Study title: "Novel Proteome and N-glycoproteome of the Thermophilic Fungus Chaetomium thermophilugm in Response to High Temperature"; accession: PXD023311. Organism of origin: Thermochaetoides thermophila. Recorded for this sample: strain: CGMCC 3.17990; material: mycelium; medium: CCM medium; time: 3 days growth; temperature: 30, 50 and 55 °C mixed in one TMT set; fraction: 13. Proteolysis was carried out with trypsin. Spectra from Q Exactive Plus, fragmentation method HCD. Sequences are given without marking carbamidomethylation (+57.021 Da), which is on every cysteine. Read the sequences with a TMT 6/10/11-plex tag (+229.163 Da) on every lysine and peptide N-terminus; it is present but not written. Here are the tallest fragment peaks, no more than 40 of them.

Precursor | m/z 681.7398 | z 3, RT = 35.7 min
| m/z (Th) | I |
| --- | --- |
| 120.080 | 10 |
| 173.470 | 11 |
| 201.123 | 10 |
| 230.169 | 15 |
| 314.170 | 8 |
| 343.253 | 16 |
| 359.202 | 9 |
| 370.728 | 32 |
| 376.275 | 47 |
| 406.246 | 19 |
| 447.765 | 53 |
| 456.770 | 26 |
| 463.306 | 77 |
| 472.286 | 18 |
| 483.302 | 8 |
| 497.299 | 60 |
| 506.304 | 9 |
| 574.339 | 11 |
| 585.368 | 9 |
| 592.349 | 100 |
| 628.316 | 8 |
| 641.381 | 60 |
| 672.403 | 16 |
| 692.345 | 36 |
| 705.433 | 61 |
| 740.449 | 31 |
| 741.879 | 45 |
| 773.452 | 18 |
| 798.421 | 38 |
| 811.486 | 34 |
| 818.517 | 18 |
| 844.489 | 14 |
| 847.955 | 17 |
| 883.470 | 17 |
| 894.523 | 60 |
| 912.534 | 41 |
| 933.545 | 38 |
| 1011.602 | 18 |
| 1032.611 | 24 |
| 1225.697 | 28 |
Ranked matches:
#1 IPSNVATVVDLLESK (almost certain, 99%)
Intensity explained: 60%; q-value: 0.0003; Protein: Acid phosphatase-like protein (CTHT_0001990, G0RZ77); Protein positions: 100-114; Taxon: Chaetomium thermophilum; Stretches of unproven order: P2-N4
Peak assignments:
| m/z | ion |
|---|---|
| 201.123 | int TV |
| 230.169 | intact tag |
| 314.170 | int VVD |
| 343.253 | b1 |
| 376.275 | y1 |
| 463.306 | y2 |
| 574.339 | y3-H2O |
| 592.349 | y3 |
| 641.381 | b4 |
| 705.433 | y4 |
| 740.449 | b5 |
| 811.486 | b6 |
| 818.517 | y5 |
| 894.523 | b7-H2O |
| 912.534 | b7 |
| 933.545 | y6 |
| 1011.602 | b8 |
| 1032.611 | y7 |
| 1225.697 | b10 |